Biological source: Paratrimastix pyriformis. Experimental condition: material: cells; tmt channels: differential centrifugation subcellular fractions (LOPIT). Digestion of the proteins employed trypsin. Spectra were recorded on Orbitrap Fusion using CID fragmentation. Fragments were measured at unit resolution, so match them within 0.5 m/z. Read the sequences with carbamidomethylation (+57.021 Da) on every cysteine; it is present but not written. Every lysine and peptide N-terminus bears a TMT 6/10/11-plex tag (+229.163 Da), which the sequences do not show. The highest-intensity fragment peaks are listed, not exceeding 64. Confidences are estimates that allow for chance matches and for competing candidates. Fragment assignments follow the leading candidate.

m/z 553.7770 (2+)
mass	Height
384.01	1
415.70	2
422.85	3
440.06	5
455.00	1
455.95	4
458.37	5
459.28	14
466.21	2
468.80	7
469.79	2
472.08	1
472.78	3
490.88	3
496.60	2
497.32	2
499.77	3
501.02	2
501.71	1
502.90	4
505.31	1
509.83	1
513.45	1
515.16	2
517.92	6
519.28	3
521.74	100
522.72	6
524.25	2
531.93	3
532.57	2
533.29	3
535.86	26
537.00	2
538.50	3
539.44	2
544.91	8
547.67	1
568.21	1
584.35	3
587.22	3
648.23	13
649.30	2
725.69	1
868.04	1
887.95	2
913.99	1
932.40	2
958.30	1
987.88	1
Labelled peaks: {"459.28": "b2", "648.23": "y5", "544.91": "p-H2O^2", "587.22": "b3", "649.30": "y5+i"}
What it could be:
* NDQPTM(+15.99)R, 90%
Monoisotopic mass: 1105.5389 Da; Precursor error: +0.5 ppm; Share of listed intensity explained: 15%; Protein's organism: Paratrimastix pyriformis; Neutral mass: 1105.539 Da; Stretches of unproven order: N1-D2, P4-R7